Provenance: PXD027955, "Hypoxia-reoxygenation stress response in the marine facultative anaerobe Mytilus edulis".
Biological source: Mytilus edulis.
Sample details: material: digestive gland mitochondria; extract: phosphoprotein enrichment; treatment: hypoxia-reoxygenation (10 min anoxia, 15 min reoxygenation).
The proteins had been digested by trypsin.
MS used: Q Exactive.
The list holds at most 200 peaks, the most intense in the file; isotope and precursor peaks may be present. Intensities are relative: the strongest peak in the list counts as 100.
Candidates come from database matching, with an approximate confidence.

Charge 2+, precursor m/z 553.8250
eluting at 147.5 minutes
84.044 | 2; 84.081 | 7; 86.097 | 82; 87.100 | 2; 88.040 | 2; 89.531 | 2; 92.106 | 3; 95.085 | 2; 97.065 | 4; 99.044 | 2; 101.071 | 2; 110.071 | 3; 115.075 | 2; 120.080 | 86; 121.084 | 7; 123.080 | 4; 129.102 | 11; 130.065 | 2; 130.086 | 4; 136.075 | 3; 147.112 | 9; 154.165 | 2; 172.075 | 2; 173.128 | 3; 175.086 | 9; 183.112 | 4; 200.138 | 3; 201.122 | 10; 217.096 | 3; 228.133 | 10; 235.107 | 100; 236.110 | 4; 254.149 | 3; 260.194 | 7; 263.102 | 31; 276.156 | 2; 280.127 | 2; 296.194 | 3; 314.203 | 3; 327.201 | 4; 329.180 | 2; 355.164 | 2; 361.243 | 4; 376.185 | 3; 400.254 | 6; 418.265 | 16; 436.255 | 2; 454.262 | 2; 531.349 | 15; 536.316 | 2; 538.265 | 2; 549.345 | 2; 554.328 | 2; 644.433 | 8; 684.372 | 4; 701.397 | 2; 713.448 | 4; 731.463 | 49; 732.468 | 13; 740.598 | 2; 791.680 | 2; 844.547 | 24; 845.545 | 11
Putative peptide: DFLSLLGTLK
Confidence in the match: 0.99
Modified residues: none
Molecular formula: C52H87N11O15
Monoisotopic mass: 1105.6383 Da
Precursor mass error: -2.6 ppm
Explained intensity: 84%
Cleavages seen: 8 of 9
Protein's organism: Mytilus edulis
Neutral mass: 1105.635 Da
Order taken from the database: D1-F2
Peak assignments: K-NH3 immonium = 84.08, L/I immonium = 86.10, L/I immonium isotope = 87.10, a1 = 88.04, F immonium = 120.08, F immonium isotope = 121.08, y1-H2O = 129.10, y1-NH3 = 130.09, y1 = 147.11, internal-LS-CO = 173.13, internal-LS-H2O = 183.11, internal-LS = 201.12, a2 = 235.11, a2 isotope = 236.11, y2 = 260.19, b2 = 263.10, y6-NH3^2+ = 314.20, y3 = 361.24, b3 = 376.19, y4-H2O = 400.25, y4 = 418.27, y5 = 531.35, y6 = 644.43, y7-H2O = 713.45, y7 = 731.46, y7 isotope = 732.47, y8 = 844.55, y8 isotope = 845.55